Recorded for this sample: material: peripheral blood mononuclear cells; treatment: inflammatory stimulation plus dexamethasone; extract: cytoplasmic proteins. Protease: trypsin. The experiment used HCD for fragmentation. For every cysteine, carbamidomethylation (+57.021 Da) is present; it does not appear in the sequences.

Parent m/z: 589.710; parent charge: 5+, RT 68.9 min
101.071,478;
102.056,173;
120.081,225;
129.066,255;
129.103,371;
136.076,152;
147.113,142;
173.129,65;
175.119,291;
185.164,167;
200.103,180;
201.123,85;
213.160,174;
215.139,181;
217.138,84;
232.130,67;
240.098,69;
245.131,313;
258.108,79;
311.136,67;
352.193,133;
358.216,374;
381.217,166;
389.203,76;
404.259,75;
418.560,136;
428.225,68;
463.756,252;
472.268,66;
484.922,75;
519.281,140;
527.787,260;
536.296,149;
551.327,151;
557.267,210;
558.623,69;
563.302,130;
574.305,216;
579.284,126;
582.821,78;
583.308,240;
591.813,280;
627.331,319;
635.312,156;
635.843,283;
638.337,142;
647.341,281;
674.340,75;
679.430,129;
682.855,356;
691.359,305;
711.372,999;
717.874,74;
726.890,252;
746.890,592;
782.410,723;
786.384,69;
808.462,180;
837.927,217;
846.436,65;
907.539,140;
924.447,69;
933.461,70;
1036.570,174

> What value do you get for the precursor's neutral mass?
Neutral mass = 5 × (m/z − 1.00728) = 2943.514 Da.

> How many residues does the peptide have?
It has 26 residues.

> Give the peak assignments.
711.372  y12^2
782.410  y14^2
746.890  y13^2
101.071  imm(Q)
682.855  y11^2
627.331  b11^2
691.359  b12^2
175.119  y1
647.341  y10^2
591.813  b10^2
527.787  b9^2
129.066  int AG
463.756  b8^2
726.890  b13^2
583.308  b10-NH3^2
120.081  imm(F)
837.927  y15-NH3^2
574.305  y9-NH3^2
557.267  b5
200.103  int QA
808.462  y6
1036.570  y8
102.056  imm(E)
551.327  y4
638.337  y10-H2O^2
519.281  b9-NH3^2
907.539  y7
418.560  b11^3
352.193  b9^3
679.430  y5
258.108  int EQ
582.821  y9^2
484.922  b13^3
404.259  y3
674.340  y11-NH3^2
717.874  b13-H2O^2
240.098  int EQ-H2O
428.225  b4
846.436  y15^2

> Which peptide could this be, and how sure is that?
RAEAEKQLQQAQAAGAEQEVEKFTKR, almost certain, 99%

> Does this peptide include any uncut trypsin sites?
Count: 4. Location: after R1, K6, K22 and K25.

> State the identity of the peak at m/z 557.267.
m/z 557.267 corresponds to b5, i.e. the first 5 residues (RAEAE), charge 1+.